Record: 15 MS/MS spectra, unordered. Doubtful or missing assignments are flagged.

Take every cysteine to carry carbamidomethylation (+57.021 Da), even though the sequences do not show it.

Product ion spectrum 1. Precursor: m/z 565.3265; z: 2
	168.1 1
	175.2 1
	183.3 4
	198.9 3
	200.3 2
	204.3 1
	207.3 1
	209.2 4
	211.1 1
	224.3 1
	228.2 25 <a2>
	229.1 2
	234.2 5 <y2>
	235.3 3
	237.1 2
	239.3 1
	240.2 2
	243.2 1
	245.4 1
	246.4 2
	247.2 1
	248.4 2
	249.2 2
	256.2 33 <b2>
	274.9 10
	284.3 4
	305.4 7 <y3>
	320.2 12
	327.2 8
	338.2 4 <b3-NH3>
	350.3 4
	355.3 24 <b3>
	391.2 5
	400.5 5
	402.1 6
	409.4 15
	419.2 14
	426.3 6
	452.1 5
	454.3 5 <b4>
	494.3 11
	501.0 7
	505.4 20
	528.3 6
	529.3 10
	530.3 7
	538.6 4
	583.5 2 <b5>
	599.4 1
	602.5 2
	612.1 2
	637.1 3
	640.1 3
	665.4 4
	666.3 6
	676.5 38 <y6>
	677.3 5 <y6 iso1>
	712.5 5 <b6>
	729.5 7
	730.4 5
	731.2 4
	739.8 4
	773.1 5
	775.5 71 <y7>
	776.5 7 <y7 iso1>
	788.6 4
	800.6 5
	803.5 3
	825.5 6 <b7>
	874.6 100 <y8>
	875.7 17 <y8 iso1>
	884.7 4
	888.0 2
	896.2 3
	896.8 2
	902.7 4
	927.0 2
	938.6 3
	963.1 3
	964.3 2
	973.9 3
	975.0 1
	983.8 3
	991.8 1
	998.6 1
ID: (+27.99)-KVVVEEIASK [0.55]; else K(+27.99)VVVEEIASK [0.20]

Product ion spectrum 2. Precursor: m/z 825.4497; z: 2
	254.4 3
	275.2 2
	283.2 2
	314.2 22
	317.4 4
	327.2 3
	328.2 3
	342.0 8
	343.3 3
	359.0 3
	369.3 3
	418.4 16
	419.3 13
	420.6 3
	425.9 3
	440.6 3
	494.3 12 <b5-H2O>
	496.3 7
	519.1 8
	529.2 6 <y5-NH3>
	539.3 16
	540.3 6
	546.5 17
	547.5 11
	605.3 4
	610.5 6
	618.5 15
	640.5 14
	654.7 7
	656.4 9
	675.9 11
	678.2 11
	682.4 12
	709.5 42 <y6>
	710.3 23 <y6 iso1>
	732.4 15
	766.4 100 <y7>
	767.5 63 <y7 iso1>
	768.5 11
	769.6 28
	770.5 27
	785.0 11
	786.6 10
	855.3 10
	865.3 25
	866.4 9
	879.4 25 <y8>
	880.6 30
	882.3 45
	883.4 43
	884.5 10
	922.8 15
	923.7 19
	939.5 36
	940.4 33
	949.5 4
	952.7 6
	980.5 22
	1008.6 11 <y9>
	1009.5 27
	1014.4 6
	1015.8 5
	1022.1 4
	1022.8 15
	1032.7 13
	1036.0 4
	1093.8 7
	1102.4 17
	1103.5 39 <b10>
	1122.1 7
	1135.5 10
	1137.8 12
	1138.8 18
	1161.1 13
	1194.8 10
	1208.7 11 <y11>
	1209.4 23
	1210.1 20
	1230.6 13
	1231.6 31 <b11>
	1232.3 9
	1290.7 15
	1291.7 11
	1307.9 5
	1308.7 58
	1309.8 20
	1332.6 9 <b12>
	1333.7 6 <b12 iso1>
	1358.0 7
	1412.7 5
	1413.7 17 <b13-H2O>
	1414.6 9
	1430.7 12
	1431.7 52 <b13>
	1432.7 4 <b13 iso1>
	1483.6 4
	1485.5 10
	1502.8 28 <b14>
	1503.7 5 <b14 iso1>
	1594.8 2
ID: VIN(+0.98)IAEELGYQTVAK as its M+1 isotope [0.85]
Explained intensity: 32%; Bond coverage: 10 of 14

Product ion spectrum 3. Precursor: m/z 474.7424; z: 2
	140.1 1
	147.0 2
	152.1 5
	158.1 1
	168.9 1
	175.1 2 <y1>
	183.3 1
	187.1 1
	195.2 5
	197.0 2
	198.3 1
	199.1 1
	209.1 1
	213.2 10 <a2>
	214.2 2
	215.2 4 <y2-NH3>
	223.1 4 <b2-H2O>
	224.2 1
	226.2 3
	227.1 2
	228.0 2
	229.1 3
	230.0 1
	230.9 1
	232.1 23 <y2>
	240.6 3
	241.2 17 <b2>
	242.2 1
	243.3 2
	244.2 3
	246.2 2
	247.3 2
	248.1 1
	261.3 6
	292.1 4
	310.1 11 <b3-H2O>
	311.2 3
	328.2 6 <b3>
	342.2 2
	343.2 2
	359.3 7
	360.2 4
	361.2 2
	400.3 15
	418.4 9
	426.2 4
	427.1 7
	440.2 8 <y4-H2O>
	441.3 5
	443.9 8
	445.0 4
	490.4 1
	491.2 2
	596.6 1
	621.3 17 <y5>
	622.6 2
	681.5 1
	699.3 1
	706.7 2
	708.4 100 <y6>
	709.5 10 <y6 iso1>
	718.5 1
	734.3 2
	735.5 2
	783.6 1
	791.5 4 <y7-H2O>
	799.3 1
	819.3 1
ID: (+26.02)-LTSYPEGR [0.85]
Explained intensity: 58%; Bond coverage: 4 of 7

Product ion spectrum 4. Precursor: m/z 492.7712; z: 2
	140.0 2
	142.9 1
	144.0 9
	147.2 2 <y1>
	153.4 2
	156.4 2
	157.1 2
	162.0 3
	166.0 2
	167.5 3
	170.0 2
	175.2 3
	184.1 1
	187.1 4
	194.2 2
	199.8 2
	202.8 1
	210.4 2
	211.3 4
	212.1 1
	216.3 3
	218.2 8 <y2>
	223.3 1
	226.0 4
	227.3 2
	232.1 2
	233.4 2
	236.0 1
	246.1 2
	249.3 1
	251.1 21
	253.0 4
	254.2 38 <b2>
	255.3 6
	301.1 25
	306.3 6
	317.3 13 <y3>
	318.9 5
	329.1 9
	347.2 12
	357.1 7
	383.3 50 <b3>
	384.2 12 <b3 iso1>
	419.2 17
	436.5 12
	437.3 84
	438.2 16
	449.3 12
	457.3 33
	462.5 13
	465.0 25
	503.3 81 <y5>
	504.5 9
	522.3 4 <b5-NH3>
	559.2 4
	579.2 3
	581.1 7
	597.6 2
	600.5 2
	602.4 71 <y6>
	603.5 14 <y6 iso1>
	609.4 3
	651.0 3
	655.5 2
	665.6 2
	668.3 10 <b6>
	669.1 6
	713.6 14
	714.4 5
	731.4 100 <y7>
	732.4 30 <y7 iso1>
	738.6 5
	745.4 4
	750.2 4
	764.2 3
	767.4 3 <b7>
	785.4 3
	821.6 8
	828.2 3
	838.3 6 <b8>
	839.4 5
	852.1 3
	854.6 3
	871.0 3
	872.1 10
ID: (+26.02)-LNEVGEVAK [0.55]

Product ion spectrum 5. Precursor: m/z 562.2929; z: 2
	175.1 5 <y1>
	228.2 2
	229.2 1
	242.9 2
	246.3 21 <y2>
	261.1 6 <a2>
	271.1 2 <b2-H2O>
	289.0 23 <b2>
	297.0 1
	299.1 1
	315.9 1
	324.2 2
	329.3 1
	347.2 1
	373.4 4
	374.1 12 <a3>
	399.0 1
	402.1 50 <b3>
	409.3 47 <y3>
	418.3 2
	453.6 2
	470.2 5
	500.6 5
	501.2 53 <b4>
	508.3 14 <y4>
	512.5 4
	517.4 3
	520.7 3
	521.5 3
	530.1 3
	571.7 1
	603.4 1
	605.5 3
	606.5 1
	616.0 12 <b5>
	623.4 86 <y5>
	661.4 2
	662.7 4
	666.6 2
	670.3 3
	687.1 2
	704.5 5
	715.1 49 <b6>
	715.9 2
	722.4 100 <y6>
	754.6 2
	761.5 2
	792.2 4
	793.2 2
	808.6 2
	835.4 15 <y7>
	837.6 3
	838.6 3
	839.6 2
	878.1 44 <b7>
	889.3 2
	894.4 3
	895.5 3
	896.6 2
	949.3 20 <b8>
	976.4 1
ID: (+27.99)-PYIVDVYAR [0.90]
Explained intensity: 84%; Bond coverage: 7 of 8

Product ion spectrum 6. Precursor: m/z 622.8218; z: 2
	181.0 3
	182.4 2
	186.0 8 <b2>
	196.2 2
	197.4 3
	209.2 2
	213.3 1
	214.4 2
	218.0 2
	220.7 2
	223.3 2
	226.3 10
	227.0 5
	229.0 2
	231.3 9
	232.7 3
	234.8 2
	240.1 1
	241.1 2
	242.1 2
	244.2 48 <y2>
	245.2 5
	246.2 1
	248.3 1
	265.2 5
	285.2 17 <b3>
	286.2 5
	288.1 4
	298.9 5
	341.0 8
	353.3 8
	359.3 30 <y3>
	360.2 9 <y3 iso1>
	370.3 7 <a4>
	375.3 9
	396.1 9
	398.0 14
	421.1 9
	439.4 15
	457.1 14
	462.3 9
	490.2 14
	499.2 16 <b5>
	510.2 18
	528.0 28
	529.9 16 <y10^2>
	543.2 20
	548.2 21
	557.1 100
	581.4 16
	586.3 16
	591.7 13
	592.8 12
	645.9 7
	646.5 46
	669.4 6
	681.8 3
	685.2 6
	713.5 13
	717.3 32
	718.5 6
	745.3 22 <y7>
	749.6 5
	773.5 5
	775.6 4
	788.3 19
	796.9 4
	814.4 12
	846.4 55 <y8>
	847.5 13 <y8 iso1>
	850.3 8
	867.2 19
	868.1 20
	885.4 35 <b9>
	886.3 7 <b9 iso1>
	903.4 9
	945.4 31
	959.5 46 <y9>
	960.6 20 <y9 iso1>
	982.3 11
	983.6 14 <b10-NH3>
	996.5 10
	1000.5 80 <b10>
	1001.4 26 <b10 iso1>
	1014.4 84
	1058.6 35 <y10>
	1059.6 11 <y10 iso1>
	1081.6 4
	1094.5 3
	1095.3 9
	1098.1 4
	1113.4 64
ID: GQVLTEGSIDPK as its M+1 isotope [0.70]; else GQ(+0.98)VLTEGSIDPK [0.15]

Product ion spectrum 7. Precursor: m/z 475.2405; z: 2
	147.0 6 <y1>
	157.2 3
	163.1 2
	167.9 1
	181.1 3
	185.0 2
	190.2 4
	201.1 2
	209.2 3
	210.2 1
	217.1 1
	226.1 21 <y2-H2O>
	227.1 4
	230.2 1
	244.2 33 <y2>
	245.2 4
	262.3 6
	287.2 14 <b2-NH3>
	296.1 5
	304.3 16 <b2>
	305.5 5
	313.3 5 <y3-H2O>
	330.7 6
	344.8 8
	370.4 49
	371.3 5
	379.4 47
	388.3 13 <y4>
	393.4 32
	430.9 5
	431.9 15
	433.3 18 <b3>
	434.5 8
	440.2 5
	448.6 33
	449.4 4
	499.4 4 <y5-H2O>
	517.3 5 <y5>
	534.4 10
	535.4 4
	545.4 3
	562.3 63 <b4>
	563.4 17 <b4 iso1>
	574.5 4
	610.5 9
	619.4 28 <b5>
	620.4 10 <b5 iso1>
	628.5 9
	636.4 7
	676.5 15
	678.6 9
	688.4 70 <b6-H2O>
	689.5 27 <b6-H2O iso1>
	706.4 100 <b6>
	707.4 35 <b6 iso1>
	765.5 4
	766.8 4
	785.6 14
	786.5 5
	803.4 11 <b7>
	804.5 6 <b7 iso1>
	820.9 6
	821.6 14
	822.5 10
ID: FREQ(+0.98)GSPK [0.99]
Explained intensity: 56%; Bond coverage: 6 of 7

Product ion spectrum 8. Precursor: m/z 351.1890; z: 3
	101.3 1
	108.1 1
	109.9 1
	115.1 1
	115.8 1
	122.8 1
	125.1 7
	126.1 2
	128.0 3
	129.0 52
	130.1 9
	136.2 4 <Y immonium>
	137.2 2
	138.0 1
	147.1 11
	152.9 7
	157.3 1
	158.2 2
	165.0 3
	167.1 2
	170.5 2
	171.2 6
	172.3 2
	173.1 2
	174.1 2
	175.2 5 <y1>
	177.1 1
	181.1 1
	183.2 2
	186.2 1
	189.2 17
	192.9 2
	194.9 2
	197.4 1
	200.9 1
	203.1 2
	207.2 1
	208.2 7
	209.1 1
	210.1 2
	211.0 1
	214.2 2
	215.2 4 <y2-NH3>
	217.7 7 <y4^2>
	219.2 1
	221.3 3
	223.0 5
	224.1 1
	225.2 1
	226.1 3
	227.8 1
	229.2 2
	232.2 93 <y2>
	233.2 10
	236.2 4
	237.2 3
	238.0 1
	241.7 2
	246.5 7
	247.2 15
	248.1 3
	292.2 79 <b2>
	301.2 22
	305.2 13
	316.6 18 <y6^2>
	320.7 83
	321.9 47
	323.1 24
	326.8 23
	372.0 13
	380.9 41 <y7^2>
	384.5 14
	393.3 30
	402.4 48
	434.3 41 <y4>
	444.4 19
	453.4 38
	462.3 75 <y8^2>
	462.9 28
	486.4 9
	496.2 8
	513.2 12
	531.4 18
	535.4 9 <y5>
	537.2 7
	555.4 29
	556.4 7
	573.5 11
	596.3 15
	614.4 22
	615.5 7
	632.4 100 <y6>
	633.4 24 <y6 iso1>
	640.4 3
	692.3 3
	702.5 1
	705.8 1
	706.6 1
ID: KYKPTSN(+0.98)GR [0.98]
Explained intensity: 39%; Bond coverage: 7 of 8

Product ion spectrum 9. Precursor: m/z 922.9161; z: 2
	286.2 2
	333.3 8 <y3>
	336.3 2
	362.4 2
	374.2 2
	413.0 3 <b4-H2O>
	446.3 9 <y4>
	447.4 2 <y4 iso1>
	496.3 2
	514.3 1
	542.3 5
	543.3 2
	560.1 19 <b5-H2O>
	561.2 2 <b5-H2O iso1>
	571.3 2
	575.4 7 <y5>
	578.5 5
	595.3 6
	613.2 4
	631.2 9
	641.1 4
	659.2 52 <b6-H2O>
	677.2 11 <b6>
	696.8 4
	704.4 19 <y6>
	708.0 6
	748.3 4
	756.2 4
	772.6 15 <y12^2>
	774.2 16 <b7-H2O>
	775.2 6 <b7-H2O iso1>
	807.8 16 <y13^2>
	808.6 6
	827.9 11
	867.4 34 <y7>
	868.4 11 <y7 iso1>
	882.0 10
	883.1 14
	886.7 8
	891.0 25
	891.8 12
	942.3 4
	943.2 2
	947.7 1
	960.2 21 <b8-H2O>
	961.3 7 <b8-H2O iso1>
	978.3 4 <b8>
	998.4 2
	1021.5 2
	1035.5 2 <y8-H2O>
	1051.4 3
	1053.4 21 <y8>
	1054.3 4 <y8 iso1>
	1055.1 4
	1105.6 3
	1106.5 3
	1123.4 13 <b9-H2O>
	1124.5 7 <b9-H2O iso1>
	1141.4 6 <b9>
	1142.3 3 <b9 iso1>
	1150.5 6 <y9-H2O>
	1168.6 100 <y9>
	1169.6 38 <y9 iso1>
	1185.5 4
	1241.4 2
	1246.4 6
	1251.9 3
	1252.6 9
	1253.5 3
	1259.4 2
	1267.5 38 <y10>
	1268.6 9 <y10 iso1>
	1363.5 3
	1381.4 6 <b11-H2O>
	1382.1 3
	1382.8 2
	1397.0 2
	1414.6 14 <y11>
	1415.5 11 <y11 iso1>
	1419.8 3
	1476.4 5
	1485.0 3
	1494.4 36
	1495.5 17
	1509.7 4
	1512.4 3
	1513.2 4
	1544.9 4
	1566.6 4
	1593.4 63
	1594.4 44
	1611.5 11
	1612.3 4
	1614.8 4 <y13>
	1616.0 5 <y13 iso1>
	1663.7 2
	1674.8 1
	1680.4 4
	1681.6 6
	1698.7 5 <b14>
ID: (+42.01)-TSAEM(+15.99)VDWYEELVSK [0.25]

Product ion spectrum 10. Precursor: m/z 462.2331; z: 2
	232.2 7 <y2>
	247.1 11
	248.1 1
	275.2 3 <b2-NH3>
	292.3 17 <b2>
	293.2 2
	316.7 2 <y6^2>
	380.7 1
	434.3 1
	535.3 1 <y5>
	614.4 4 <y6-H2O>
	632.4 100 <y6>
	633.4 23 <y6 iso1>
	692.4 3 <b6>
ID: YKPTSN(+0.98)GR [0.98]
Explained intensity: 91%; Bond coverage: 3 of 7

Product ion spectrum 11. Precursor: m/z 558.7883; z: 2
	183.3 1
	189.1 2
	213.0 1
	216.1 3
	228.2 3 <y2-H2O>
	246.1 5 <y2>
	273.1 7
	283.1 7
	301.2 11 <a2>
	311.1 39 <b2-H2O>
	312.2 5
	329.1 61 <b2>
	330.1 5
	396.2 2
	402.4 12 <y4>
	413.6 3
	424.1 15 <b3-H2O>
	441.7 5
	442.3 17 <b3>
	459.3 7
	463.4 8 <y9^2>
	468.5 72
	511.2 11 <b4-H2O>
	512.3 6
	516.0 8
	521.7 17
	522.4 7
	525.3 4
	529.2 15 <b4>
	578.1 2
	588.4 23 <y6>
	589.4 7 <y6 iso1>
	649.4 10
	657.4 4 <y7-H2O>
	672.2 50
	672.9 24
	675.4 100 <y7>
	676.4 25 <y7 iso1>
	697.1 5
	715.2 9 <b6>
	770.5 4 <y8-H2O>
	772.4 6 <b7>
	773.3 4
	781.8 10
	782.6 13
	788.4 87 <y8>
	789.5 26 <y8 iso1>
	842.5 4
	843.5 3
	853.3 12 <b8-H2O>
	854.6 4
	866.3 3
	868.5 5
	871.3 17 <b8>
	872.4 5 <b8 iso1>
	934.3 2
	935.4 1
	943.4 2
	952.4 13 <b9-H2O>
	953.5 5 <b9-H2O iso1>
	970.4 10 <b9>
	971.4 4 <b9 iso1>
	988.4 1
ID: (+27.99)-YHLSGEGVVK [0.85]
Explained intensity: 64%; Bond coverage: 8 of 9

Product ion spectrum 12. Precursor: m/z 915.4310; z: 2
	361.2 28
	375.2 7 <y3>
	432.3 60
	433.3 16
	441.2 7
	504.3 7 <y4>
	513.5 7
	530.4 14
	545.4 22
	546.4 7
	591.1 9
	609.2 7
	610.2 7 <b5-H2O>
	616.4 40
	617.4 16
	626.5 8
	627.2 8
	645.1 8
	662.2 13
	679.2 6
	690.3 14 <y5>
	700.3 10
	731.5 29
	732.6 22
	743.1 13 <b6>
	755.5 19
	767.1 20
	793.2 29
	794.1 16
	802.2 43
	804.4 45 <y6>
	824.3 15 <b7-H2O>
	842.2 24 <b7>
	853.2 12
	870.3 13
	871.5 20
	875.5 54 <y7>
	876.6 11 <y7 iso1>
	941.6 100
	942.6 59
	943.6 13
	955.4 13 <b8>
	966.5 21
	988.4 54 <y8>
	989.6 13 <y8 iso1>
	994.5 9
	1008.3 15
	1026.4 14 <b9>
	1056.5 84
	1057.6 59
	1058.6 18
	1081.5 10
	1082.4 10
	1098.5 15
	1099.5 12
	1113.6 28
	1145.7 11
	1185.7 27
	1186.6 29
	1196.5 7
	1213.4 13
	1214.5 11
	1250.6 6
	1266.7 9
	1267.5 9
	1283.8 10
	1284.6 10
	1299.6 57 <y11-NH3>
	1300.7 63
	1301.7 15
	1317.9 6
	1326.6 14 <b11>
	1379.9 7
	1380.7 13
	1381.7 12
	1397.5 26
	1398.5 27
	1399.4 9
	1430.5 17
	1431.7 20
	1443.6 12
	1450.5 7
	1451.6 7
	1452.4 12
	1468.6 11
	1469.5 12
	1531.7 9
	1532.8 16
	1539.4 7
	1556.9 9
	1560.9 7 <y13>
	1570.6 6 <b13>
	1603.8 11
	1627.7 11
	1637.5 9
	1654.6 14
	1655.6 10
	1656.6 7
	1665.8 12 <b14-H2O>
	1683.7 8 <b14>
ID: (+42.01)-VQDENDVLANWEDIK [0.80]

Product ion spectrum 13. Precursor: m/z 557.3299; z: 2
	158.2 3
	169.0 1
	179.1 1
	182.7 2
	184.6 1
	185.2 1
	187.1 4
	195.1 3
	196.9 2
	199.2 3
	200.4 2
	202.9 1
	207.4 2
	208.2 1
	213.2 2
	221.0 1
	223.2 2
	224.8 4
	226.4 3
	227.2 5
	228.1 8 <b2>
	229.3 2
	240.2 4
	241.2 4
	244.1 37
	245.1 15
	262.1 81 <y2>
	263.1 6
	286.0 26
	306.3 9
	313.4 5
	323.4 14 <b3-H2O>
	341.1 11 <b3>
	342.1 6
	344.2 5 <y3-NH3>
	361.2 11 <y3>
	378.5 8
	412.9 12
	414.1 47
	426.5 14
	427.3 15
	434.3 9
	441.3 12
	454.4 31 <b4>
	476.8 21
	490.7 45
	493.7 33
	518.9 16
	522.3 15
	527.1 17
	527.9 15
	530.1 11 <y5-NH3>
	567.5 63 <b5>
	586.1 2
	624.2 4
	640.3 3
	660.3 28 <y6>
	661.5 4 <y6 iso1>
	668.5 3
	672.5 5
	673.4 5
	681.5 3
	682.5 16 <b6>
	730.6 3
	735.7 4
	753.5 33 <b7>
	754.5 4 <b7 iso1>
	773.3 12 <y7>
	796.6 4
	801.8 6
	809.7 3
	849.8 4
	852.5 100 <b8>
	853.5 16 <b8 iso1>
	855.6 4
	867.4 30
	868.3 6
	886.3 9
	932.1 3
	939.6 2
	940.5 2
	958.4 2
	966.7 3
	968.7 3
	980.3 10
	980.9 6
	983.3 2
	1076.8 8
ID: KVLLIDAVQD [0.99]
Explained intensity: 44%; Bond coverage: 7 of 9

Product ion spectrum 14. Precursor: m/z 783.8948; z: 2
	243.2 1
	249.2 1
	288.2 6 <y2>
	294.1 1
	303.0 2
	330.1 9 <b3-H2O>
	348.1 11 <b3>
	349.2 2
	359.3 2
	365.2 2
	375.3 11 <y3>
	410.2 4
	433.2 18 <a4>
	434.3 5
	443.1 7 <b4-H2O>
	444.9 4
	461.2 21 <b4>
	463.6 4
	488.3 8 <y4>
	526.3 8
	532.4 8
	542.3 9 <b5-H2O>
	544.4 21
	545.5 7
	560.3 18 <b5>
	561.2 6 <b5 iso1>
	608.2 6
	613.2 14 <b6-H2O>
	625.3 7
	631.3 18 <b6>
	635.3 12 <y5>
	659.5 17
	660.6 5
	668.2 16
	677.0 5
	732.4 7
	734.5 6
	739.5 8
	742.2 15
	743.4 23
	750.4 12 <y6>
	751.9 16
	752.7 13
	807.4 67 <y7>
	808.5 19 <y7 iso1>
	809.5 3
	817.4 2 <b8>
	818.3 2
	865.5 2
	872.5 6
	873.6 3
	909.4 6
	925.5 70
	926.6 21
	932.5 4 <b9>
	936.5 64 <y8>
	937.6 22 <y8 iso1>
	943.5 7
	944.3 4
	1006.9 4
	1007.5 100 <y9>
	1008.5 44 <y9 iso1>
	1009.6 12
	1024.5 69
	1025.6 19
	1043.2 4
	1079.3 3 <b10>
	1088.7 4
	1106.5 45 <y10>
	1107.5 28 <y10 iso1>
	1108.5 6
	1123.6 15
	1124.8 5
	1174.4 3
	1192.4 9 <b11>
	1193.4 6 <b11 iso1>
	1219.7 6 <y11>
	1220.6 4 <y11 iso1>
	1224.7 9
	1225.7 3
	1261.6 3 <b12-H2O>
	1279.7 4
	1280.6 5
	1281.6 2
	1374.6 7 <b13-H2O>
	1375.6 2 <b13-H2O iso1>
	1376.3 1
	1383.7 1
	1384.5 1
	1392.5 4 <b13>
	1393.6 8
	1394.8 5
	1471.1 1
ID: PSYIVAEGDM(+15.99)LSIR [0.99]
Explained intensity: 54%; Bond coverage: 11 of 13

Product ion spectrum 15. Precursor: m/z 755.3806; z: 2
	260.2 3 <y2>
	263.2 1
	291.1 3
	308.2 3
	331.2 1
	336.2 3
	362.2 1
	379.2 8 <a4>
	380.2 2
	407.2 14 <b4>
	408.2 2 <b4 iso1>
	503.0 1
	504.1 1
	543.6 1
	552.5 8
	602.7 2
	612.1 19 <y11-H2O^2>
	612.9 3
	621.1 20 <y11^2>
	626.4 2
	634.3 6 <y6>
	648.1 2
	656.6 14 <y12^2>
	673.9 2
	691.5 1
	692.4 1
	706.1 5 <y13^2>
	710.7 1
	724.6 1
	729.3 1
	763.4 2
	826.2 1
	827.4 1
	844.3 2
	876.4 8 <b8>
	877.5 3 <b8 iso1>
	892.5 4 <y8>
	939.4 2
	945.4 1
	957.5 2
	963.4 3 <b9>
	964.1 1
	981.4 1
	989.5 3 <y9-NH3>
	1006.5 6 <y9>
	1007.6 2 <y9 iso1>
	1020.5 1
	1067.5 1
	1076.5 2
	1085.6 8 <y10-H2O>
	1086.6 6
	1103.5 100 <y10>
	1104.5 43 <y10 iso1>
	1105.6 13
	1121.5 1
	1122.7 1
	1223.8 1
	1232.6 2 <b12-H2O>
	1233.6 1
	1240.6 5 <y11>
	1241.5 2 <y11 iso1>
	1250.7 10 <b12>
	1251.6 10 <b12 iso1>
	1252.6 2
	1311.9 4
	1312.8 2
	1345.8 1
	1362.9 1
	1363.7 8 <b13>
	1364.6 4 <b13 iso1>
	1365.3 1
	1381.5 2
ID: VVAHPNEQ(+0.98)SGTELK [0.99]
Explained intensity: 76%; Bond coverage: 10 of 13

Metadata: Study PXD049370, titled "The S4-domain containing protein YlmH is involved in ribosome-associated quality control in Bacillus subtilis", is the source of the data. Taxon: Bacillus subtilis subsp. subtilis str. 168. FLAG-tagged protein pulled down with anti-FLAG M2 beads from LB-grown cells, SDS-PAGE, in-gel trypsin digestion, C18 cleanup; Easy-nLC 1200, 50 cm C18 column, 60 min gradient, Q Exactive Plus, HCD, label-free. The digest was prepared with trypsin. Measured on Q Exactive Plus. Fragments were measured at unit resolution, so match them within 0.5 m/z.